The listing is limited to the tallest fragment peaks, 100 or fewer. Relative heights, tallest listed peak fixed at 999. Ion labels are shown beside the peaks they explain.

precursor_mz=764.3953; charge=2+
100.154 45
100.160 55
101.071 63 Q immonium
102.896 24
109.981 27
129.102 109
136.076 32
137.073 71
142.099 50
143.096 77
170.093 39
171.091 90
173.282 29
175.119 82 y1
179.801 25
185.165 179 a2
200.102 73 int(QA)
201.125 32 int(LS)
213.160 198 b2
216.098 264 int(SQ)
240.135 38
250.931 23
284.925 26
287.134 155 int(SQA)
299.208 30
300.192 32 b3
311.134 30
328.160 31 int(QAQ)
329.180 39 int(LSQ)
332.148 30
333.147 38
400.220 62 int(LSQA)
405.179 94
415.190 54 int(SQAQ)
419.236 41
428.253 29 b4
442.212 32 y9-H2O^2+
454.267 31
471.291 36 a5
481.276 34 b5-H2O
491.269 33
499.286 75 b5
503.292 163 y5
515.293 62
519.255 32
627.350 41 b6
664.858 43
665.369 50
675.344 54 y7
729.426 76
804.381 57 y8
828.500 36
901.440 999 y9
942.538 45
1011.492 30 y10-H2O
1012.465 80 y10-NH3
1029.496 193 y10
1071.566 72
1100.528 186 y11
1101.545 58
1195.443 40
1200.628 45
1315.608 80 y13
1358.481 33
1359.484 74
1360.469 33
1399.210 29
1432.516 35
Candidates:
- VLSQAQPEGDGATVR: very high, 99%
Modifications: none; Chemical formula: C63H106N20O24; Error: +4.7 ppm; Share of listed intensity explained: 64%; Backbone bonds with an ion: 9 of 14; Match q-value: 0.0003; Protein: Pirin-like protein (LOC112273478, A0A2K1L0Z1); Protein positions: 71-85; Neutral mass: 1526.776 Da; Order taken from the database: V1-L2, G9-D10, G11-V14

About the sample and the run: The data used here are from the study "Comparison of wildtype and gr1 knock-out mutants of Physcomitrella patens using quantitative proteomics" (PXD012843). The analysed material came from Physcomitrium patens. Conditions of this sample: material: protonema; treatment: high light; time: 1 h; mixed genotypes: wild type background (plastid roGFP2 sensor line) and gr1 knockout. Protease for the digest: trypsin. Acquisition: HCD on Q Exactive.